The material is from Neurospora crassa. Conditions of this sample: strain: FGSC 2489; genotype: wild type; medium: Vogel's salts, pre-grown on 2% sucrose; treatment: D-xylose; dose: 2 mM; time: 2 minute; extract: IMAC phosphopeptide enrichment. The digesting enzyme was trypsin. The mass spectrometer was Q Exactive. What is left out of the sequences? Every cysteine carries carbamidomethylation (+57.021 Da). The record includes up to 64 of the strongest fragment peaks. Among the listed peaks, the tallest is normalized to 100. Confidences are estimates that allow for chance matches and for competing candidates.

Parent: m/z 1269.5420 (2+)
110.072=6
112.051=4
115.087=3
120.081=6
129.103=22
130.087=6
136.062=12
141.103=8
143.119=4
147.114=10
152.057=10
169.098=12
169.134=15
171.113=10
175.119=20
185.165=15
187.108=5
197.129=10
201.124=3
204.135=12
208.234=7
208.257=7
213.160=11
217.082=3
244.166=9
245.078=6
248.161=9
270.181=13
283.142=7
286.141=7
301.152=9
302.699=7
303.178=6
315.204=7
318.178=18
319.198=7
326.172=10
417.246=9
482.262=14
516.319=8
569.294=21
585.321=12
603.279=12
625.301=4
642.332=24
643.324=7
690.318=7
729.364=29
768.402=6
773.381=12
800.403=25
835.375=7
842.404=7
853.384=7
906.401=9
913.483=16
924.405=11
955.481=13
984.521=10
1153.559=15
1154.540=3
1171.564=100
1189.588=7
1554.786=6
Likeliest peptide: LVGLDENS(ph)DEGEDVAM(ox)HDVVNGK 0.90
Formula: C100H161N28O45PS
Calculated mass: 2537.0629 Da
Error: +2.6 ppm
Share of listed intensity explained: 20%
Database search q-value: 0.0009
Protein match: Serine/threonine-protein kinase (camk-4, V5IPS5)
Order not shown by the fragments: L1-V2, L4-M16, H17-D18
Assigned peaks:
110.072=6 <immonium H>
112.051=4 <none>
115.087=3 <none>
120.081=6 <none>
129.103=22 <y1-H2O>
130.087=6 <y1-NH3>
136.062=12 <none>
141.103=8 <none>
143.119=4 <none>
147.114=10 <y1>
152.057=10 <none>
169.098=12 <none>
169.134=15 <none>
171.113=10 <none>
175.119=20 <none>
185.165=15 <a2>
187.108=5 <y2-NH3>
197.129=10 <none>
201.124=3 <none>
204.135=12 <y2>
208.234=7 <none>
208.257=7 <none>
213.160=11 <b2>
217.082=3 <none>
244.166=9 <none>
245.078=6 <none>
248.161=9 <none>
270.181=13 <b3>
283.142=7 <none>
286.141=7 <none>
301.152=9 <y3-NH3>
302.699=7 <none>
303.178=6 <none>
315.204=7 <none>
318.178=18 <y3>
319.198=7 <none>
326.172=10 <none>
417.246=9 <y4>
482.262=14 <none>
516.319=8 <y5>
569.294=21 <none>
585.321=12 <none>
603.279=12 <none>
625.301=4 <none>
642.332=24 <none>
643.324=7 <none>
690.318=7 <none>
729.364=29 <none>
768.402=6 <y7>
773.381=12 <none>
800.403=25 <none>
835.375=7 <none>
842.404=7 <none>
853.384=7 <none>
906.401=9 <none>
913.483=16 <none>
924.405=11 <none>
955.481=13 <none>
984.521=10 <none>
1153.559=15 <none>
1154.540=3 <none>
1171.564=100 <none>
1189.588=7 <none>
1554.786=6 <none>